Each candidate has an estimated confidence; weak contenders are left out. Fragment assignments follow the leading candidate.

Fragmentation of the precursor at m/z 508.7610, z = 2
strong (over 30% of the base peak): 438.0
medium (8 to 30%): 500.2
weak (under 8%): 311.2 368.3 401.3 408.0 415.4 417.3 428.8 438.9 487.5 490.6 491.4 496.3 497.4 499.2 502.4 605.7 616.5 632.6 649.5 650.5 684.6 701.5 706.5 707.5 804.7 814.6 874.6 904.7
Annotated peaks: 401.3: y3 +PER, 502.4: y4 +T, 649.5: y5 +F, 706.5: y6 +G, 874.6: y8 +PA, 438.0: y8++, 616.5: b7, 632.6: y5-NH3, 497.4: b6-H2O, 500.2: precursor-H2O++, 650.5: y5 13C, 707.5: y6 13C
Peptide: AAPAGFTPER, firm, 99%
PTMs: none; Chemical formula: C45H69N13O14; Calculated monoisotopic mass: 1015.5087 Da; Mass error: -1.2 ppm; Share of listed intensity explained: 80%; Bonds covered: 5 of 9; Measured neutral mass: 1015.507 Da; Order not shown by the fragments: P3-A4, P8-R10

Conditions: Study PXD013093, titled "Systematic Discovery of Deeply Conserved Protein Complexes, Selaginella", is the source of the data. Source organism: Selaginella moellendorffii. Recorded for this sample: run type: fraction series; material: green tissue; extract: native protein extract, size exclusion chromatography; fraction: SEC fraction 23. The digesting enzyme was trypsin. Instrument | Orbitrap Fusion Lumos. Fragment masses are of low resolution, good to about 0.5 m/z.